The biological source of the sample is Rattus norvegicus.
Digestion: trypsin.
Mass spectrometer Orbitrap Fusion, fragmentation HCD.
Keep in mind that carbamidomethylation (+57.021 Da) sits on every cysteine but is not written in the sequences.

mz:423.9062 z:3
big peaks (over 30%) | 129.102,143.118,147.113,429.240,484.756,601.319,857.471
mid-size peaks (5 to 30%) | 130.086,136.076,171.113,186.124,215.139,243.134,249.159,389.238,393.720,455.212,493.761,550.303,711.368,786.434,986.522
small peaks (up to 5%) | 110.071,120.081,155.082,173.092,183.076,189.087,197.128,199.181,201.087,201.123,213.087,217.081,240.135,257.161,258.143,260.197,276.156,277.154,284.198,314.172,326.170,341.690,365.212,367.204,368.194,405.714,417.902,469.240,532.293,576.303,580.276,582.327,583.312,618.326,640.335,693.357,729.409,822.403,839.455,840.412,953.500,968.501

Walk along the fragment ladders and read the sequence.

The precursor appears at m/z 423.9062 with charge 3+; its neutral mass is 1268.697 Da.

y series | from C-terminus | start H2O + H+ (19.018):
y1 147.113: +128.095 = K
y2 276.156: +129.043 = E
y3 389.238: +113.082 = L/I
y5 601.319: +212.081 = a mass that would fit D + P
y6 729.409: +128.090 = K
y7 786.434: +57.025 = G
y8 857.471: +71.037 = A
y9 986.522: +129.051 = E
Remaining mass between the last y ion and MH+: 283.18 = residues not identified by this step

Start at 1.007 (a proton) and follow the b series from the N-terminus:
b2 171.113: +170.106 = a mass that would fit A + V, or G + L/I
b3 284.198: +113.085 = L/I

Reading, N- to C-terminus: [gap 170.106]LEAGK[gap 212.081]LEK (unresolved stretches are given as masses). Any L could be I.

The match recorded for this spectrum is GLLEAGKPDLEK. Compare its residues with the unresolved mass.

170.106: GL, 170.106 by calculation
212.081: PD, 212.080 by calculation
Calculated mass 1268.698 Da; observed 1268.697 Da.

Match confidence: near certain
Assigned peaks:
* 147.113 = y(1)
* 276.156 = y(2)
* 389.238 = y(3)
* 601.319 = y(5)
* 729.409 = y(6)
* 365.212 = y(6)^2+
* 786.434 = y(7)
* 393.720 = y(7)^2+
* 857.471 = y(8)
* 429.240 = y(8)^2+
* 986.522 = y(9)
* 493.761 = y(9)^2+
* 550.303 = y(10)^2+
* 367.204 = y(10)^3+
* 171.113 = b(2)
* 284.198 = b(3)
* 129.102 = y(1)-H2O
* 130.086 = y(1)-NH3
* 258.143 = y(2)-H2O
* 583.312 = y(5)-H2O
* 839.455 = y(8)-H2O
* 968.501 = y(9)-H2O
* 484.756 = y(9)-H2O^2+
* 143.118 = a(2)
* 417.902 = p-H2O^3+
* 173.092 = EA-CO internal
* 183.076 = EA-H2O internal
* 186.124 = GK internal
* 201.087 = EA internal
* 213.087 = PD internal
* 215.139 = LE-CO internal
* 243.134 = LE internal
* 257.161 = AGK internal
* 314.172 = LEA internal
* 326.170 = PDL internal
* 455.212 = PDLE internal